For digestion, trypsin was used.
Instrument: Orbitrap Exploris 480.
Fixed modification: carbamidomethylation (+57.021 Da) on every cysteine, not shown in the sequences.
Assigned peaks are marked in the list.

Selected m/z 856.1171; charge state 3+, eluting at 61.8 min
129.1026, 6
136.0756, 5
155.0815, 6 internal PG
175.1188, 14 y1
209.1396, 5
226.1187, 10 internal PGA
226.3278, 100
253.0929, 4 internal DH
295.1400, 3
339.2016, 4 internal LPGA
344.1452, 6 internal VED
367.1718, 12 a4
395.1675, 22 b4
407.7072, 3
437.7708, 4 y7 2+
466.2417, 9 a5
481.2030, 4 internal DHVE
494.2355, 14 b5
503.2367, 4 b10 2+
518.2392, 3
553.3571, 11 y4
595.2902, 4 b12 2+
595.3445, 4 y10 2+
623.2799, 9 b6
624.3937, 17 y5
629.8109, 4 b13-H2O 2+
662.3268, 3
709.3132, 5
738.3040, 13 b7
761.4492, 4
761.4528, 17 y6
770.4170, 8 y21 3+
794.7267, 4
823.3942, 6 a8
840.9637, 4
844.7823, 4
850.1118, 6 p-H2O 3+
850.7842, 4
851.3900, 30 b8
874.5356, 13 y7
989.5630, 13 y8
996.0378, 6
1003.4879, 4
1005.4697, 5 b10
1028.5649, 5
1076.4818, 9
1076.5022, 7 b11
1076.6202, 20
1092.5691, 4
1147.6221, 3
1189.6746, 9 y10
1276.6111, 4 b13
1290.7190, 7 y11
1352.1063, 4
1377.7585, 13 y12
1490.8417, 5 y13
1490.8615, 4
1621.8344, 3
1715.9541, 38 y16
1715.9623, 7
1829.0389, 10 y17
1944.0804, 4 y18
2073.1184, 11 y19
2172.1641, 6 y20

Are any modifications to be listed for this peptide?
None to report.

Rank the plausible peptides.
- AADHVEDLPGALSTLSDLHAHKLR (confidence 0.99)